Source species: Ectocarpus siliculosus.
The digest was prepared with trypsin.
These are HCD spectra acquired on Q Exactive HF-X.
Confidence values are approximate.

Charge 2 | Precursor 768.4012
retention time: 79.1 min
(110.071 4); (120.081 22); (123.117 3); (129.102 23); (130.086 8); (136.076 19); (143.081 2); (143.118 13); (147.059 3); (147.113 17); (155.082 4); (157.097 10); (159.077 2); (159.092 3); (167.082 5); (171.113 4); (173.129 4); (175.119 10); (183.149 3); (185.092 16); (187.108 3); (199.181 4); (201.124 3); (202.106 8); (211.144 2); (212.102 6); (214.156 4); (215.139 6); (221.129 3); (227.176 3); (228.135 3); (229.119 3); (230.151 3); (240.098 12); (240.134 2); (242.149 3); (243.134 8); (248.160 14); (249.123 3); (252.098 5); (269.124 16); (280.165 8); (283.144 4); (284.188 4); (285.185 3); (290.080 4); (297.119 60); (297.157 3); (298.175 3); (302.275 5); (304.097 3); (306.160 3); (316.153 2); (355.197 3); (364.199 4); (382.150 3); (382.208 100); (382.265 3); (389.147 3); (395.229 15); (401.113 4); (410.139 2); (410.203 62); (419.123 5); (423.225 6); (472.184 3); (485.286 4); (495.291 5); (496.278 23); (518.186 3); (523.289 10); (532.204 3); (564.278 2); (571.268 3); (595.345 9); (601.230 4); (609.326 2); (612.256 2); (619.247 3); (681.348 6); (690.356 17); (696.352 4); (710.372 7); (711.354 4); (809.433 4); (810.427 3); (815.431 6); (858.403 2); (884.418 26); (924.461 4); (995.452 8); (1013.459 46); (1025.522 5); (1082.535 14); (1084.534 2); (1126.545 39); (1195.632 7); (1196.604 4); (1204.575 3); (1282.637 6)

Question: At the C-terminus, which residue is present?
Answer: Lysine (K).

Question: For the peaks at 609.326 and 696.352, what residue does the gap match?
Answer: The two peaks differ by 87.026; this matches serine (S), residue mass 87.032.

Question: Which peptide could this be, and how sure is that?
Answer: GVPSLGTDLSSVFEK
Certainty: almost certain

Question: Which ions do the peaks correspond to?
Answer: y1 at 147.113; y3 at 423.225; y5 at 609.326; y6 at 696.352; y7 at 809.433; y8 at 924.461; y9 at 1025.522; y10 at 1082.535; y11 at 1195.632; y12 at 1282.637; y13++ at 690.356; b2 at 157.097; y1-NH3 at 130.086; y13-H2O++ at 681.348; a2 at 129.102; immonium F at 120.081